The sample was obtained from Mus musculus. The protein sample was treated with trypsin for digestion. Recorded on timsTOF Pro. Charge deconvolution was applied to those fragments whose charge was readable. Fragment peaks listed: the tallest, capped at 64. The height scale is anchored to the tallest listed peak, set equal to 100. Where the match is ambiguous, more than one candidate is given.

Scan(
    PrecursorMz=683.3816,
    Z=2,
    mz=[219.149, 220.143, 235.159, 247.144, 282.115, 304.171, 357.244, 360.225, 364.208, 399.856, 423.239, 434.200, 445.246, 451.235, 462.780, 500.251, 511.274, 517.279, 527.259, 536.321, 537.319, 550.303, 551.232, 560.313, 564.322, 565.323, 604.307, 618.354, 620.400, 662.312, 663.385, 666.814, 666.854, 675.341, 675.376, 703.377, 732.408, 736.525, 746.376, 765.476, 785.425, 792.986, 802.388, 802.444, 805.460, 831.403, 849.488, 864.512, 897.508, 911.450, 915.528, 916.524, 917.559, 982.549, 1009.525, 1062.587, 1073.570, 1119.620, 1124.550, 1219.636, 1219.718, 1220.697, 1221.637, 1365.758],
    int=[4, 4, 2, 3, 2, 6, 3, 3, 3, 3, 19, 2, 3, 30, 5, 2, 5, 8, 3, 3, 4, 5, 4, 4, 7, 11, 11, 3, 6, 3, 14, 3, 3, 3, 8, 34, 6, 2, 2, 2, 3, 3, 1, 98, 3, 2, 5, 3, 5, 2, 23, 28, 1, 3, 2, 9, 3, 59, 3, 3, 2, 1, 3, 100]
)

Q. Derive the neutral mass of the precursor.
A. Neutral mass: 1364.749 Da; formula: (m/z − 1.00728) × 2.

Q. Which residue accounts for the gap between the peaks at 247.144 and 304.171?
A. For a gap of 57.027, the match is glycine (G), with residue mass 57.021.

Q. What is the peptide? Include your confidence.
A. FVGFIVVSC(cam)PLK - 99%

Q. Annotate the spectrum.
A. 219.149 a2+, 247.144 b2+, 304.171 b3+, 357.244 y3+, 360.225 int. FIV, 423.239 a4+, 451.235 b4+, 500.251 y4-NH3+, 517.279 y4+, 536.321 a5+, 560.313 y10++, 564.322 b5+, 604.307 y5+, 663.385 b6+, 703.377 y6+, 785.425 y7-NH3+, 802.444 y7+, 849.488 b8+, 897.508 y8-H2O+, 915.528 y8+, 1009.525 b9+, 1062.587 y9+, 1119.620 y10+, 1219.636 b11+, 1365.758 precursor+

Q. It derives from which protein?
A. Endoplasmic reticulum transmembrane helix translocase (Atp13a1, Q9EPE9), residues 712 to 723; it is shared, with other genes numbering 1.